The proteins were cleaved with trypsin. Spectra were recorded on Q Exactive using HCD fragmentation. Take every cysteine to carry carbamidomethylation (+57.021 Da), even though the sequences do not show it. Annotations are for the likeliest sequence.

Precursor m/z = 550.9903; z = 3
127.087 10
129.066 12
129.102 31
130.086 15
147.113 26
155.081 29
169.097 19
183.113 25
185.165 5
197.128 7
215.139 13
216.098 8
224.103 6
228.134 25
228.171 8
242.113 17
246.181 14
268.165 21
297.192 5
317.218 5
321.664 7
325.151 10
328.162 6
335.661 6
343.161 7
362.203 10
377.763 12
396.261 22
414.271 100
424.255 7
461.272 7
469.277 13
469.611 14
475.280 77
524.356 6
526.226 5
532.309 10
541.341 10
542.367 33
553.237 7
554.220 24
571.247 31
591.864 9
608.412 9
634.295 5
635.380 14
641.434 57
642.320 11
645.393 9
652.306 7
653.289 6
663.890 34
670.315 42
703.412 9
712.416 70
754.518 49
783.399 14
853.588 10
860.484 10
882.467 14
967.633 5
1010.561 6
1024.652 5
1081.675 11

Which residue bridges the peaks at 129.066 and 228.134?
Here the gap is 99.068, a match for valine (V) with its residue mass of 99.068.

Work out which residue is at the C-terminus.
K, that is, lysine.

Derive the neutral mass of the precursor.
Neutral mass = 3 × (m/z − 1.00728) = 1649.949 Da.

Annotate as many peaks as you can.
internal PG-CO: 127.087
b2: 129.066
y1-H2O: 129.102
y1-NH3: 130.086
y1: 147.113
internal PG: 155.081
internal PA: 169.097
internal VP: 197.128
internal TGG: 216.098
internal PGS-H2O: 224.103
b3: 228.134
y2-H2O: 228.171
internal PGS: 242.113
y2: 246.181
internal AVP: 268.165
internal KPA: 297.192
y3: 317.218
internal GGNV: 328.162
internal PGST: 343.161
y7++: 377.763
y4-H2O: 396.261
y4: 414.271
y15+++: 475.280
y11++: 541.341
y5: 542.367
y12++: 591.864
y13++: 635.380
y6: 641.434
y14++: 663.890
y15-H2O++: 703.412
y15++: 712.416
y7: 754.518
y8: 853.588
y9: 967.633
y10: 1024.652
y11: 1081.675

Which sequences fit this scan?
GAVPGSTGGNVIVKPAVK
Estimated confidence: almost certain, 99%
Other contenders: none